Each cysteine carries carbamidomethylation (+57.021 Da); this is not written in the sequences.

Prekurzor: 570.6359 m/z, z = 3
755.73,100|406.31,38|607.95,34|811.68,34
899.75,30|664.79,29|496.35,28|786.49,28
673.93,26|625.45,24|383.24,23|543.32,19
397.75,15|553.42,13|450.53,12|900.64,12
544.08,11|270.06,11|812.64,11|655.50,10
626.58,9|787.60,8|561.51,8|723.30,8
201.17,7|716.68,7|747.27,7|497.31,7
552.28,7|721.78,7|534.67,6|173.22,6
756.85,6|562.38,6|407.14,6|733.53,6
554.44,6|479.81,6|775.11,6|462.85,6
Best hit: TVGGKEDVIWELLNH (confidence 0.99)
Calculated mass: 1708.8784 Da
Mass error: +4.3 ppm
Matched intensity: 69%
Cleavages seen: 7 of 14
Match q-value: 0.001
Protein match: Serotransferrin (TF, Q29443)
Location: 278-292
Peptide ends: one end was not made by the enzyme
Peak annotations: a2 (173.22), b2 (201.17), y2 (270.06), y3 (383.24), y6^2 (406.31), b9^2 (450.53), y7^2 (462.85), y4 (496.35), y4+i (497.31), b10^2 (543.32), b11^2 (607.95), y5 (625.45), y5+i (626.58), b12-18^2 (655.50), b12^2 (664.79), y13^2 (755.73), b8 (786.49), b8+i (787.60), y6 (811.68), y6+i (812.64)

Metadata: Species: Grouper iridovirus. The sample: strain: grouper kidney (GK) cell line; material: culture supernatant (secretome); treatment: Grouper iridovirus infection; dose: MOI 0.1; time: 24 hours post infection; extract: 0.1 µm filtered, 3 kDa concentrated supernatant proteins. The digesting enzyme was trypsin. Instrument and fragmentation method: LTQ Orbitrap Velos, CID. Expect fragment mass errors of up to 0.5 m/z.